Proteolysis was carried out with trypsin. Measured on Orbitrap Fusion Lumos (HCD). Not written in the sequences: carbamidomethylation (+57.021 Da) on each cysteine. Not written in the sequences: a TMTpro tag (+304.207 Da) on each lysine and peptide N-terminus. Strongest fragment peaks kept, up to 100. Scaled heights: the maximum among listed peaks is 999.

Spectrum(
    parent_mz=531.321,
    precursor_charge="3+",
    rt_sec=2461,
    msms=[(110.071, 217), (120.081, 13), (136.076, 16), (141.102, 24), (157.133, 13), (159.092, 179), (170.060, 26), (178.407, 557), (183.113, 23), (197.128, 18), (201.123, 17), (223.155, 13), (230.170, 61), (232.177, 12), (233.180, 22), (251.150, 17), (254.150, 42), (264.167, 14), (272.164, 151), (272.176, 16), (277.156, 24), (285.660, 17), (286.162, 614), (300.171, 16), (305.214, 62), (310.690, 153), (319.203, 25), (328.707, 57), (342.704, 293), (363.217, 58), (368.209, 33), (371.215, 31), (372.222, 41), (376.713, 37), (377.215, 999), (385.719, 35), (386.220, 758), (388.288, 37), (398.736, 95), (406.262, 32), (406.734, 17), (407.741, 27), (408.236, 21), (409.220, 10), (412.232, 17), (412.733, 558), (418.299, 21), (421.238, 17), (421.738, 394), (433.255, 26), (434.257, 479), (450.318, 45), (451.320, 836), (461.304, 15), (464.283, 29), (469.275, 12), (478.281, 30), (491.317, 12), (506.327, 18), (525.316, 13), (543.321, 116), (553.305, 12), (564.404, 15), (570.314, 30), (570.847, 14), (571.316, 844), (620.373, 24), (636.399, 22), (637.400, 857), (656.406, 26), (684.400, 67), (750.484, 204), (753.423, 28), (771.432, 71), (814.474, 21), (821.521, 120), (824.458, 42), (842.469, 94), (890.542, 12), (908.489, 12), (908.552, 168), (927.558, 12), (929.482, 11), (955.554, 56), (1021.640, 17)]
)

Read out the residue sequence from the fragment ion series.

The 3+ precursor ion, m/z 531.321, has neutral mass 1590.941 Da.

Beginning at water plus a proton (19.018), read the y ions from the C-terminus:
y1 451.320: +432.302 = K(+304.21)
y2 637.400: +186.080 = W
y3 750.484: +113.084 = L/I
y4 821.521: +71.037 = A
y5 908.552: +87.031 = S
y6 1021.640: +113.088 = L/I
What is left from the last y ion to MH+: 570.31 = possibly E + H, after taking off the terminal +304.21

b ions: N-terminus first, starting mass one proton (1.007):
b1 434.257: +433.250 = E with the terminal +304.21
b2 571.316: +137.059 = H
b3 684.400: +113.084 = L/I
b4 771.432: +87.032 = S
b5 842.469: +71.037 = A
b6 955.554: +113.085 = L/I
Step from the final b ion to the whole peptide (MH+ - H2O): 618.38 = possibly K(+304.21) + W

Match: EHLSALWK, calculated mass 1590.938 Da. The steps do not tell L from I, so the letters chosen there are not shown by the ladders.

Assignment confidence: 99%
Assignments:
mz,ion
451.32,y1 +K
637.40,y2 +W
319.20,y2^2
750.48,y3 +L
821.52,y4 +A
908.55,y5 +S
1021.64,y6 +L
434.26,b1 +E
571.32,b2 +H
286.16,b2^2
684.40,b3 +L
342.70,b3^2
771.43,b4 +S
386.22,b4^2
842.47,b5 +A
421.74,b5^2
955.55,b6 +L
478.28,b6^2
620.37,y2-NH3
310.69,y2-NH3^2
890.54,y5-H2O
570.85,y7-H2O^2
553.31,b2-H2O
277.16,b2-H2O^2
753.42,b4-H2O
377.22,b4-H2O^2
824.46,b5-H2O
412.73,b5-H2O^2
469.28,b6-H2O^2
406.26,a1
543.32,a2
656.41,a3
814.47,a5
927.56,a6
525.32,p-H2O^3
183.11,internal-LS-H2O
201.12,internal-LS
223.16,internal-HL-CO
251.15,internal-HL
272.18,internal-LW-CO
300.17,internal-LW
409.22,internal-HLSA
110.07,imm. H
159.09,imm. W
305.21,tag ion